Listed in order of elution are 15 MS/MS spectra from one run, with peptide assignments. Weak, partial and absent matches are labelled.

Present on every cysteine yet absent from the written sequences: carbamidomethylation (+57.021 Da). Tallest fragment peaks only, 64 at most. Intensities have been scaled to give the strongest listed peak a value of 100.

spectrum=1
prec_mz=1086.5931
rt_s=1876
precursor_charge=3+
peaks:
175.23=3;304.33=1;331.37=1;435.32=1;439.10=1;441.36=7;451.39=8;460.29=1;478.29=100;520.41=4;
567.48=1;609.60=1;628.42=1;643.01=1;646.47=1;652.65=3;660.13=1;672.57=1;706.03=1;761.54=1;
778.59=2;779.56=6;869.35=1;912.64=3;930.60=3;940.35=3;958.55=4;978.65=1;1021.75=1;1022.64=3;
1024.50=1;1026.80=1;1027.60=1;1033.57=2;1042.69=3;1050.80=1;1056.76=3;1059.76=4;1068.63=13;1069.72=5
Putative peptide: QHIVPLAPVAGSDLYVFRPVAHTVDFHIR at M+3 (likely, 75%)
Measured neutral mass: 3256.757 Da (M+3 peak)
Explained peaks: b4 (478.29); y1 (175.23)

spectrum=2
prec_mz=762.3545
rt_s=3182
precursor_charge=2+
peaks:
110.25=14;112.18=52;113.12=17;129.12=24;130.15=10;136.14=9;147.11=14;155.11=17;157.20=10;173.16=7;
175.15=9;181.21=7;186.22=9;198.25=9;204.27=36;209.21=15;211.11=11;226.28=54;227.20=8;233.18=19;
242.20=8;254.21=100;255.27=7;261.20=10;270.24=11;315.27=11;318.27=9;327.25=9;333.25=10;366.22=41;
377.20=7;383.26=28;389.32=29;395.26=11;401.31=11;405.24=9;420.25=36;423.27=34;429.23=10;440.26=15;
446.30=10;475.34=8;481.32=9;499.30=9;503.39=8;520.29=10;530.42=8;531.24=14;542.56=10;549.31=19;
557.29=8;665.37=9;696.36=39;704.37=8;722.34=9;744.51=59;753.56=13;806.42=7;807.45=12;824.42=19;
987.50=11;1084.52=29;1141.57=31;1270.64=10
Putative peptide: (+26)-INEGPYQFESEGK (very likely, 85%)
PTMs: an acetaldehyde adduct on the N-terminus; Calculated mass: 1522.6940 Da; Mass error: +0.3 ppm; Matched intensity: 60%; Measured neutral mass: 1522.694 Da
Explained peaks: b2 (254.21); a2 (226.28); a1 (112.18); b3-NH3 (366.22); y6 (696.36); y4 (420.25); y2 (204.27); b4-NH3 (423.27); y10 (1141.57); y9 (1084.52); b3 (383.26); y1-H2O (129.12); y5 (549.31); y7 (824.42); b4 (440.26); y5-H2O (531.24); y1 (147.11); parent-H2O++ (753.56); y3-H2O (315.27); y8 (987.50); b5-NH3 (520.29); y11 (1270.64); y3 (333.25); y2-H2O (186.22); imm Y (136.14); y7-H2O (806.42)

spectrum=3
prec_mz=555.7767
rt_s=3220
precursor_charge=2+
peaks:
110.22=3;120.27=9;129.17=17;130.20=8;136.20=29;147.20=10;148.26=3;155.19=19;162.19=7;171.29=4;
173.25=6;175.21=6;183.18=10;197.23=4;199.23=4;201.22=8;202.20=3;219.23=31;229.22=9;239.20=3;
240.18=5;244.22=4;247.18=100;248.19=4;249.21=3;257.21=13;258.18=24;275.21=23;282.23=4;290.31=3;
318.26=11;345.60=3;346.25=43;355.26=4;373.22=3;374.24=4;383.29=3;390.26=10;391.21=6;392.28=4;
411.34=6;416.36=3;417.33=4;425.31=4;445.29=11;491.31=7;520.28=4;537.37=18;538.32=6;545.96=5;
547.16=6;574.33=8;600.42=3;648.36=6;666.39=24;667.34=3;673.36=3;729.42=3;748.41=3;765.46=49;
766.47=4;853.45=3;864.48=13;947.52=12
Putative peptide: (+26)-YGVVEFDQK (very likely, 85%)
PTMs: an acetaldehyde adduct on the N-terminus; Calculated mass: 1109.5393 Da; Mass error: -0.4 ppm; Matched intensity: 75%; Measured neutral mass: 1109.539 Da
Explained peaks: b2 (247.18); y6 (765.46); b3 (346.25); a2 (219.23); imm Y (136.20); y5 (666.39); y2-NH3 (258.18); y2 (275.21); y4 (537.37); y1-H2O (129.17); y2-H2O (257.21); y7 (864.48); b8-NH3 (947.52); a3 (318.26); b4 (445.29); y1 (147.20); y3 (390.26); imm F (120.27); b2-H2O (229.22); b5 (574.33); a1 (162.19); y5-H2O (648.36); y4 M+1 (538.32); a4 (417.33); y6 M+1 (766.47); y4-NH3 (520.28); y6-NH3 (748.41); y3-NH3 (373.22); y5 M+1 (667.34); y6++ (383.29)

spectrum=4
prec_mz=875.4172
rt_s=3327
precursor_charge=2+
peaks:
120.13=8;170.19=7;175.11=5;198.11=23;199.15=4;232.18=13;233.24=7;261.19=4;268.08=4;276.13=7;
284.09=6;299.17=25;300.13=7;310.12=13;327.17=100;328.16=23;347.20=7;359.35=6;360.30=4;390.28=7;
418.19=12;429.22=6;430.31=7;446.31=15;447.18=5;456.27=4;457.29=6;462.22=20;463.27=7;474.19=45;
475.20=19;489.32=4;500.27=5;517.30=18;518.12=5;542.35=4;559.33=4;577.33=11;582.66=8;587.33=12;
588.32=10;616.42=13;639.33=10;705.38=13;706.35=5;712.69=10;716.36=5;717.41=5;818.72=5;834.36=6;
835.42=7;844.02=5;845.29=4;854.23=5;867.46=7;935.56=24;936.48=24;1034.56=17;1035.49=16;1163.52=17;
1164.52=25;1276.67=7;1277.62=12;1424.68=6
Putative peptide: (+26)-NGEFIEVTEKDTEGR (very likely, 85%)
PTMs: an acetaldehyde adduct on the N-terminus; Calculated mass: 1748.8217 Da; Mass error: -1.1 ppm; Matched intensity: 61%; Measured neutral mass: 1748.820 Da
Explained peaks: b3 (327.17); b4 (474.19); a3 (299.17); y8 (935.56); b2 (198.11); y4 (462.22); b4 M+1 (475.20); y10 (1163.52); y9 (1034.56); a4 (446.31); b3-NH3 (310.12); y2 (232.18); y6 (705.38); b5 (587.33); y7++ (418.19); y5 (577.33); y12++ (712.69); y10++ (582.66); imm F (120.13); y4 M+1 (463.27); a2 (170.19); y11 (1276.67); y7 (834.36); b4-NH3 (457.29); y1 (175.11); y6 M+1 (706.35); b6 (716.36); b4-H2O (456.27)

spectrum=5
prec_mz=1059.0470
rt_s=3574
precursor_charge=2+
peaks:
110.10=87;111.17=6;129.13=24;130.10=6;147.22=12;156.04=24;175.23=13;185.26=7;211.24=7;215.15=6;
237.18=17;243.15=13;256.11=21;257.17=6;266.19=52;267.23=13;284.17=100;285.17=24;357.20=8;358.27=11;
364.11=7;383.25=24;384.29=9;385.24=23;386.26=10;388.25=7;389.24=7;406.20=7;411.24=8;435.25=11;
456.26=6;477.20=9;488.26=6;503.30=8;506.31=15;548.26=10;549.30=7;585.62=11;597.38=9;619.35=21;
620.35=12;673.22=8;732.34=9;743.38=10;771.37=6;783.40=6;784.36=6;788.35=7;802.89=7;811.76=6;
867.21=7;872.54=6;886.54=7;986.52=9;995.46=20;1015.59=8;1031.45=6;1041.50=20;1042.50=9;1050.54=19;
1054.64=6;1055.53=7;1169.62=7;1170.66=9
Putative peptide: AAIEYAITN(deam)DRDSVTLVHK (very likely, 85%)
PTMs: deamidation on N9; Chemical formula: C92H149N25O32; Calculated mass: 2116.0800 Da; Mass error: -0.3 ppm; Matched intensity: 49%; Measured neutral mass: 2116.079 Da
Explained peaks: y2 (284.17); imm H (110.10); y2-H2O (266.19); y1-H2O (129.13); y3 (383.25); b4 (385.24); b3 (256.11); b6 (619.35); y1 (147.22); y10++ (585.62); b5 (548.26); b7 (732.34); y5 (597.38); y3 M+1 (384.29); a4 (357.20); y10 (1169.62); y7 (783.40); y9 (1054.64)

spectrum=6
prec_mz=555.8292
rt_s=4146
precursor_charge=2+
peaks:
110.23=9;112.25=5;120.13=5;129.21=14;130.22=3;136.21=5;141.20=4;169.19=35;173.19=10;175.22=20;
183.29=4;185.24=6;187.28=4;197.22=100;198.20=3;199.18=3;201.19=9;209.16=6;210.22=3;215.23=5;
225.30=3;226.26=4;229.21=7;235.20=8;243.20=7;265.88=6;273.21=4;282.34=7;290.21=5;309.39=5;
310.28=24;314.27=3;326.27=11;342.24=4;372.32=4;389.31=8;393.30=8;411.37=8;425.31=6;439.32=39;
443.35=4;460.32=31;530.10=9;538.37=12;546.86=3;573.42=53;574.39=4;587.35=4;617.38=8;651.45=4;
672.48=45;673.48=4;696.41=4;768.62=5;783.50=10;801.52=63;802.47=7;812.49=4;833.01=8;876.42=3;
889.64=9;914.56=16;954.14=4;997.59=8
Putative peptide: (+26)-LGIEVIAVDR (very likely, 85%)
PTMs: an acetaldehyde adduct on the N-terminus; Calculated mass: 1109.6445 Da; Mass error: -0.6 ppm; Matched intensity: 69%; Measured neutral mass: 1109.644 Da
Explained peaks: b2 (197.22); y7 (801.52); y5 (573.42); y6 (672.48); b4 (439.32); a2 (169.19); y4 (460.32); b3 (310.28); y1 (175.22); y8 (914.56); b5 (538.37); y7-H2O (783.50); y3 (389.31); a4 (411.37); a3 (282.34); y7 M+1 (802.47); a1 (112.25); y2 (290.21); y5 M+1 (574.39); b6 (651.45); y6 M+1 (673.48); y3-NH3 (372.32); y2-NH3 (273.21); y4-NH3 (443.35); parent-H2O++ (546.86)

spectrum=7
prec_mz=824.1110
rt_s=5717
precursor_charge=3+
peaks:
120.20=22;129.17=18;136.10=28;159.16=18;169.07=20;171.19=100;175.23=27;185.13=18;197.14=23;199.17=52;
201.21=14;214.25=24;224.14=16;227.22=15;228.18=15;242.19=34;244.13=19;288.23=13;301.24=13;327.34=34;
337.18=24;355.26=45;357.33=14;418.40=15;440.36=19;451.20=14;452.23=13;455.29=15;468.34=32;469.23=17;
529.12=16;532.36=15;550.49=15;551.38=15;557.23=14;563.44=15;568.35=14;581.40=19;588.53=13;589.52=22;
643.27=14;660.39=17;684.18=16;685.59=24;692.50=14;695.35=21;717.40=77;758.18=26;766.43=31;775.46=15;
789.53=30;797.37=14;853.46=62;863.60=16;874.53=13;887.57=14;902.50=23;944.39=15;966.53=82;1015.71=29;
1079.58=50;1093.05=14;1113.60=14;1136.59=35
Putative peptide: VVSGGTEN(deam)HLFLLDLVDKNLTGK (likely, 75%)
Measured neutral mass: 2469.311 Da
Explained peaks: a2 (171.19); b2 (199.17); y21++ (1136.59); imm F (120.20); y1-H2O (129.17); y6 (660.39); y15++ (863.60); y7 (775.46); y5 (532.36); y4 (418.40); y20++ (1093.05); y8 (874.53); y3-NH3 (288.23)

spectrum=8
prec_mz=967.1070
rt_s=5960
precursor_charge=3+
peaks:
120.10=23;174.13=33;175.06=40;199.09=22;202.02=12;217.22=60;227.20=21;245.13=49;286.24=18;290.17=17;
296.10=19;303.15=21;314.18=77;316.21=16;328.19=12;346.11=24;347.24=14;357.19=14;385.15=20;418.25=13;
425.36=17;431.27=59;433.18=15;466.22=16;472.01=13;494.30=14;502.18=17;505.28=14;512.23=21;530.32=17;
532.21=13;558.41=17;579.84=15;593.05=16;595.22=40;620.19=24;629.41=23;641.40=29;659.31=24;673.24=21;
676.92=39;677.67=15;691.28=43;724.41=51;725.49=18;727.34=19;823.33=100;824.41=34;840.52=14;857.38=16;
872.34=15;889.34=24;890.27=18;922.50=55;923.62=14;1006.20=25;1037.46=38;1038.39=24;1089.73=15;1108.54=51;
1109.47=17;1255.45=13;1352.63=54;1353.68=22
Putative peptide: AW(diox)QSDAPTPESPFTPFADVVEEYQR (very likely, 85%)
PTMs: dioxidation on W2; Chemical formula: C130H183N31O45; Calculated mass: 2898.2984 Da; Mass error: +0.3 ppm; Matched intensity: 53%; Measured neutral mass: 2898.299 Da
Explained peaks: y6 (823.33); y7 (922.50); y11 (1352.63); y9 (1108.54); b6 (691.28); y4 (595.22); y1 (175.06); y11++ (676.92); y8 (1037.46); y6 M+1 (824.41); b12-H2O++ (641.40); y17++ (1006.20); b8 (889.34); b5 (620.19); y8 M+1 (1038.39); imm F (120.10); y11 M+1 (1353.68); y2 (303.15); b6-H2O (673.24); y12++ (727.34); b8 M+1 (890.27); y9 M+1 (1109.47); b2 (290.17); b10++ (558.41); y3 (466.22); b8-NH3 (872.34); y14-H2O++ (840.52); b4 (505.28); y7 M+1 (923.62); b3 (418.25); y10 (1255.45)

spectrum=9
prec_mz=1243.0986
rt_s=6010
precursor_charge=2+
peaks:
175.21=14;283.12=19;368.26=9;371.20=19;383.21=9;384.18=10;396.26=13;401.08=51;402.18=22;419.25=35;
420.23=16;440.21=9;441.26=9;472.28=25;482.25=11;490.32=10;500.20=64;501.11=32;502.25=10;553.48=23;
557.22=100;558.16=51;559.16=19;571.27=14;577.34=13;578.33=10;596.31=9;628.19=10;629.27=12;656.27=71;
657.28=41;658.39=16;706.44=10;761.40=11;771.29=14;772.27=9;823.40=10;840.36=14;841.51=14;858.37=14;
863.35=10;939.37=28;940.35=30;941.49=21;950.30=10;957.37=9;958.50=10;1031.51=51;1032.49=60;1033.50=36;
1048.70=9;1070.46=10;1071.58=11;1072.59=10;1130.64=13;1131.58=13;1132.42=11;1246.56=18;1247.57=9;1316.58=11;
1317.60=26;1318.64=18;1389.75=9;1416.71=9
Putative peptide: CEQ(-nh3)VGVDSVLVADVPVEESAPFR (likely, 75%)
Measured neutral mass: 2484.183 Da
Explained peaks: b5 (557.22); b6 (656.27); b4 (500.20); y9 (1031.51); b3 (401.08); y3 (419.25); b9-NH3 (940.35); b9-H2O (939.37); y4-H2O or a4 (472.28); b9-NH3 M+1 (941.49); b7 (771.29); b8 (858.37); b8-H2O (840.36); y1 (175.21); y5 (577.34); y10 (1130.64); y12 (1316.58); b4-H2O (482.25); a6 (628.19); b3-NH3 (384.18); y6 (706.44); y4 (490.32); b10 (1070.46); b7 M+1 (772.27); b9 (957.37)

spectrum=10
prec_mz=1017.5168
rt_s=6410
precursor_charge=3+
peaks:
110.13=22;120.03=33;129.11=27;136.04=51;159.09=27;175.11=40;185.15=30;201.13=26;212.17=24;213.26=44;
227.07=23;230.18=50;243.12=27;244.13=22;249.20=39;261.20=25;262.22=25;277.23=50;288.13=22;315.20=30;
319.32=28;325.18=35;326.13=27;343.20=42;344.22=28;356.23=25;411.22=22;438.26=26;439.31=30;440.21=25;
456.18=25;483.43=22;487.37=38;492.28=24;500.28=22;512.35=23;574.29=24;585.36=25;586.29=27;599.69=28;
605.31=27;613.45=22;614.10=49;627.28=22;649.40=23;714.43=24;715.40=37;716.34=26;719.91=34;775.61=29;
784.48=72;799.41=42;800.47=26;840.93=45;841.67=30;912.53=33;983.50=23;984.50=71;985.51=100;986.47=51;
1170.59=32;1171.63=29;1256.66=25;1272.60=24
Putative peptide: NSLDSVSDRDHVLELLSDAAIGMVHLSR at M+1 (near certain, 99%)
PTMs: none; Chemical formula: C128H213N39O45S; Calculated mass: 3048.5298 Da; Matched intensity: 27%; Measured neutral mass: 3049.529 Da (M+1 peak)
Explained peaks: b14++ (784.48); b11++ (614.10); b15++ (840.93); y7 (799.41); y1 (175.11); b13++ (719.91); y8 or y17++ (912.53); b3 (315.20); b14-H2O++ (775.61); y7 M+1 (800.47); y12 (1256.66); y11++ (585.36); y9++ (492.28); y9 (983.50); y4 (512.35); imm H (110.13); b5-NH3 (500.28)

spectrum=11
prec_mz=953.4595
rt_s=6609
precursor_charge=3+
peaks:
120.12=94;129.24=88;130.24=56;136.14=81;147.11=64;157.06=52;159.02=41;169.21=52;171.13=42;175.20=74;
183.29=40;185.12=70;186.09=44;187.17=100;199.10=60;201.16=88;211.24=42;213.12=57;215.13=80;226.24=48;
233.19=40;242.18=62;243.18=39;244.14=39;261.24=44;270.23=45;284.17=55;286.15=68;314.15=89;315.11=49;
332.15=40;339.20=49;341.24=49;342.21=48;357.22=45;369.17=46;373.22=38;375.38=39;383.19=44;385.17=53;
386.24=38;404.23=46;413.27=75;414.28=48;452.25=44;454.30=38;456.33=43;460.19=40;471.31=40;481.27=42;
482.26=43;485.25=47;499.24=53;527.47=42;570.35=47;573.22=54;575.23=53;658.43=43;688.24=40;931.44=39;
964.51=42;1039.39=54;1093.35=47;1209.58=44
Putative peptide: unknown
Measured neutral mass: 2857.357 Da

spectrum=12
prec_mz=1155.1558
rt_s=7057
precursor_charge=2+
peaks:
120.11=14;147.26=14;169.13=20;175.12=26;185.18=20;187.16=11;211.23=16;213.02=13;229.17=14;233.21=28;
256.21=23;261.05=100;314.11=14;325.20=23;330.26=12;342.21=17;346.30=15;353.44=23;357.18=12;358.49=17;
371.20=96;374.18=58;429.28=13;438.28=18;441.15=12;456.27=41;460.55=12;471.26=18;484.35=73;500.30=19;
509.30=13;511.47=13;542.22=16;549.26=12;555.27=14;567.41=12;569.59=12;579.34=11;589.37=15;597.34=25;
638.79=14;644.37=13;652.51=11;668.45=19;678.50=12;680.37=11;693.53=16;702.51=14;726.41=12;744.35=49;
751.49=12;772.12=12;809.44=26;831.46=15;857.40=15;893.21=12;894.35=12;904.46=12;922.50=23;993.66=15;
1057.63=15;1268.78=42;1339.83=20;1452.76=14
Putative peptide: (+26)-YALPASDIIAPNLIELEILSK (very likely, 90%)
PTMs: an acetaldehyde adduct on the N-terminus; Calculated mass: 2308.2930 Da; Mass error: +1.8 ppm; Matched intensity: 34%; Measured neutral mass: 2308.297 Da
Explained peaks: b2 (261.05); b3 (374.18); b7 (744.35); y11 (1268.78); a2 (233.21); y12 (1339.83); b4 (471.26); b5 (542.22); y5 (589.37); y7 (831.46); b8 (857.40); y9 (1057.63); a3 (346.30); y13 (1452.76); y6 (702.51); y3-NH3 (330.26); b7-H2O (726.41)

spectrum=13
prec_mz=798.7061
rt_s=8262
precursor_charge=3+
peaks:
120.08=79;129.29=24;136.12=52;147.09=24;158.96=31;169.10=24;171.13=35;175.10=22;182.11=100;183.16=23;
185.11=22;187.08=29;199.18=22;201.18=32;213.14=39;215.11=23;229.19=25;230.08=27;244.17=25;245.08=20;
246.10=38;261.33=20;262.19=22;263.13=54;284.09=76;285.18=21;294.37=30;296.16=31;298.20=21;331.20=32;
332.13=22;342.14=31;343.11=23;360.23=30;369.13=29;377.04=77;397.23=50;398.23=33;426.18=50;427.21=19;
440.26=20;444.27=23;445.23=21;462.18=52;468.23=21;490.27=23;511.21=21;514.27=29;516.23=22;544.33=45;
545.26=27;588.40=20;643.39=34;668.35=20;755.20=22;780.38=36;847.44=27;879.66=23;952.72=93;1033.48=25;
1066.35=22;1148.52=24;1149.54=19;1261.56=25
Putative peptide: AQDSGSHFTEMKSEGVGVDAGGVK at M+1 (long shot, 25%) or VSGGSYEYFEGM(ox)GLPDLISEVK at M+1 (long shot, 15%)
More than one peptide fits the precursor and some of the fragments.
Measured neutral mass: 2393.096 Da (M+1 peak)
Explained peaks (first sequence): b2-H2O (182.11); imm F (120.08); y2 (246.10); b7++ or y4-H2O (342.14); y4 (360.23); y2-NH3 (229.19); y1 (147.09); b3-NH3 (298.20)

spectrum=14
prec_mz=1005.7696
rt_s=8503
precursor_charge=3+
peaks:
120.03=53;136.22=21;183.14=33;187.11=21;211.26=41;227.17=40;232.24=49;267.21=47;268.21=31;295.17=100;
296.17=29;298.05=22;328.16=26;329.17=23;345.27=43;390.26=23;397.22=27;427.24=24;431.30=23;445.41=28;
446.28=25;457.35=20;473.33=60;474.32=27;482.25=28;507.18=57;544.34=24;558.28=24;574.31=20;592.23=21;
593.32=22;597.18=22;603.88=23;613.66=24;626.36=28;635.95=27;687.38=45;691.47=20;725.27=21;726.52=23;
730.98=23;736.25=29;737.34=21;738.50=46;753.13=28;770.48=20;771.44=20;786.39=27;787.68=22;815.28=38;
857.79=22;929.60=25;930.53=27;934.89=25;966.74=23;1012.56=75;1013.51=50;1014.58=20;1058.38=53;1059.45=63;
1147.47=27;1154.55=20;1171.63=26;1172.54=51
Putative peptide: NRSSLEVTGEDEEDSN(deam)ISSGDSLSSDGAR at M+1 (long shot, 35%)
Measured neutral mass: 3014.287 Da (M+1 peak)
Explained peaks: b6 (687.38); y13++ (626.36); b7 (786.39); b5 (558.28); b4-H2O (427.24); b2++ (136.22); y6 (592.23); y6-H2O (574.31)

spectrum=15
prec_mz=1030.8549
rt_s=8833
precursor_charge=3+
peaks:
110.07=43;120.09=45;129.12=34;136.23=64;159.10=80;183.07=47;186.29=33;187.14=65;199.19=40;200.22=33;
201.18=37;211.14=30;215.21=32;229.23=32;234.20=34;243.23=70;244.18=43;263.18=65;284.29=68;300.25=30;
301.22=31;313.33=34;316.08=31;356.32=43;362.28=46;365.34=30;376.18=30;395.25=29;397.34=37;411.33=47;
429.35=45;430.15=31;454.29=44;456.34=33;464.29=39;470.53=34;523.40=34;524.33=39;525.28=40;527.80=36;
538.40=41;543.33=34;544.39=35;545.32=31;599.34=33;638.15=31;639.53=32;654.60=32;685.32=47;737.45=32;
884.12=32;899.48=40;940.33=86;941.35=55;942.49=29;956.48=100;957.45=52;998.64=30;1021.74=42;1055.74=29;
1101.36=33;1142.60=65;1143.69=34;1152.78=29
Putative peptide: YVVLM(ox)DPLDGSSNIDVNVSVGTIFSIYR at M+1 (very likely, 90%)
PTMs: oxidation on M5; Chemical formula: C138H217N33O45S; Calculated mass: 3088.5427 Da; Matched intensity: 21%; Measured neutral mass: 3089.543 Da (M+1 peak)
Explained peaks: y8 (956.48); y10 (1142.60); b2 (263.18); y8 M+1 (957.45); y5 (685.32); b3 (362.28); imm F (120.09); y4 (538.40); y7 (899.48); y10 M+1 (1143.69); y9 (1055.74)

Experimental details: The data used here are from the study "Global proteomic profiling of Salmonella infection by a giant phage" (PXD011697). Taxon: Salmonella phage SPN3US. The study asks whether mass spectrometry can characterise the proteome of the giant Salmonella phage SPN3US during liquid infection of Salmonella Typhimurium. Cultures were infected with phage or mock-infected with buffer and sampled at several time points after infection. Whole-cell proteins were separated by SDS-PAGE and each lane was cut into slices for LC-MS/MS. The sample: material: cells; medium: M9CA medium with glucose. The enzyme used for digestion was trypsin. Instrument for these spectra: Orbitrap Fusion Lumos. Expect fragment mass errors of up to 0.5 m/z.